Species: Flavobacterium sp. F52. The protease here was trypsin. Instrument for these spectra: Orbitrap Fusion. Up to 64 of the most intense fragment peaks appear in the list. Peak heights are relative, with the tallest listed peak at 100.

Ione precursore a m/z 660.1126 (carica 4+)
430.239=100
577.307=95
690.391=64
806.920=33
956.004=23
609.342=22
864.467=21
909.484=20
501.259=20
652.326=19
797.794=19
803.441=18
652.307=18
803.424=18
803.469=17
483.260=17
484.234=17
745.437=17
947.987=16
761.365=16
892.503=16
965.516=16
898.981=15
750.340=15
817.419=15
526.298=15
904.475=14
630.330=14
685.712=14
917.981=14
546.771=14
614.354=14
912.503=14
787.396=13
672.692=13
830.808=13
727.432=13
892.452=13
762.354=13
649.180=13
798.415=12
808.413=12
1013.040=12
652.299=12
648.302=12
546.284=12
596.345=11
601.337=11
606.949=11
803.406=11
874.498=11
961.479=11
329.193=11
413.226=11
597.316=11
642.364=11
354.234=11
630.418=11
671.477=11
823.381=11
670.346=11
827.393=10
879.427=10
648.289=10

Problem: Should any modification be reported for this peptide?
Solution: No modification to report.

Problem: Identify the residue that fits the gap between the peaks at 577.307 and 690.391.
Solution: The residue mass of leucine or isoleucine (L/I) is 113.084, which matches the gap of 113.084.

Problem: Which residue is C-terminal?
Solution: Arginine, R.

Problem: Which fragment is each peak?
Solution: y3 +GPR = 329.193 | y4 +T = 430.239 | y5 +F = 577.307 | y6 +L = 690.391 | y7 +L = 803.469 | y8 +A = 874.498 | y15^2+ = 806.920 | y17^2+ +AI = 898.981 | y18^2+ +N = 956.004 | b5 = 501.259 | b6 +L = 614.354 | b7 +L = 727.432 | b9 +NA = 912.503 | b15^2+ = 803.441 | b18^2+ +ASA = 917.981 | y15-NH3^2+ = 798.415 | b5-H2O = 483.260 | b5-NH3 = 484.234 | b6-H2O = 596.345 | b6-NH3 = 597.316 | b18-NH3^2+ = 909.484 | b19-H2O^2+ = 965.516

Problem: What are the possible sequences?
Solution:
  AITNTLLNAIESNHLASALLFTGPR | confident